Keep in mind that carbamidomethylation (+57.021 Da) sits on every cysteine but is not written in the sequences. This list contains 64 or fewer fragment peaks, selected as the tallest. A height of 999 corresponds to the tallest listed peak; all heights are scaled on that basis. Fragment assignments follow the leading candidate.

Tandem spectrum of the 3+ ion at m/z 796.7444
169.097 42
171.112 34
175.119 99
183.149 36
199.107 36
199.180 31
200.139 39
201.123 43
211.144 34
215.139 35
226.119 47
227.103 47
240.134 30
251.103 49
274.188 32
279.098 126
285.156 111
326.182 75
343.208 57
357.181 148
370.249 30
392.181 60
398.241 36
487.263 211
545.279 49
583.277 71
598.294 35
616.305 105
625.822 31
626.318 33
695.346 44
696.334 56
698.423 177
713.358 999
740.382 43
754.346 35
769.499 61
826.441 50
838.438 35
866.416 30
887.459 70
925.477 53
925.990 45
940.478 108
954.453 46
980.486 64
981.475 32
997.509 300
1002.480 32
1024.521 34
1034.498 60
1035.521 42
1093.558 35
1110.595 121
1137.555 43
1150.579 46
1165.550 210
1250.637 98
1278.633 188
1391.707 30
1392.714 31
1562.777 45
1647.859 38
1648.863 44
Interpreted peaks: 713.358 y7; 997.509 y10; 487.263 y5; 1165.550 b11; 1278.633 b12; 357.181 y7 2+; 279.098 b2; 1110.595 y11; 285.156 int. IGN; 940.478 y9; 616.305 y6; 175.119 y1; 1250.637 a12; 326.182 y3-NH3; 583.277 b11 2+; 980.486 y10-NH3; 1034.498 b10; 392.181 b3; 343.208 y3; 696.334 y7-NH3; 925.477 y19 2+; 826.441 y8; 251.103 a2; 226.119 int. GPA; 227.103 int. PE; 1562.777 b15; 695.346 y7-H2O; 1137.555 a11; 169.097 int. PA; 398.241 int. IIGN; 183.149 int. LP-CO; 199.107 int. PE-CO; 1093.558 y11-NH3; 598.294 y6-H2O; 838.438 b16 2+; 171.112 int. IG; 211.144 int. LP; 1392.714 b13 isotope; 866.416 b8; 1391.707 b13
Top hit: YDLFGGRGPAMIIGNLPEGSPAR
Probability correct: 0.99
Competing matches: n/a
Monoisotopic mass: 2387.2056 Da
Mass error: +2.4 ppm
Intensity explained: 79%
Protein: Uncharacterized protein (OGH68_01515, A0ABY6I3D8)
Protein positions: 50-72
Species: Streptomyces peucetius
Precursor neutral mass: 2387.211 Da

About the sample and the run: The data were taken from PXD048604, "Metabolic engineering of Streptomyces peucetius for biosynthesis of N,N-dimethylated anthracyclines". The sample originates from Streptomyces peucetius subsp. caesius. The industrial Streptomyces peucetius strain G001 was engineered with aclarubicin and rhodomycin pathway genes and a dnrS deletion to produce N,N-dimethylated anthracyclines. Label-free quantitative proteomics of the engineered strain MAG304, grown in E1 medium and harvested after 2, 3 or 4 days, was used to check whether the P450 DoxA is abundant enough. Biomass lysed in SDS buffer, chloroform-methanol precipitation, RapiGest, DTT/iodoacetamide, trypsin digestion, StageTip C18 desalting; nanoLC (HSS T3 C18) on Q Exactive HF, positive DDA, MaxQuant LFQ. Digest: trypsin. Recorded with HCD fragmentation (instrument: Q Exactive HF).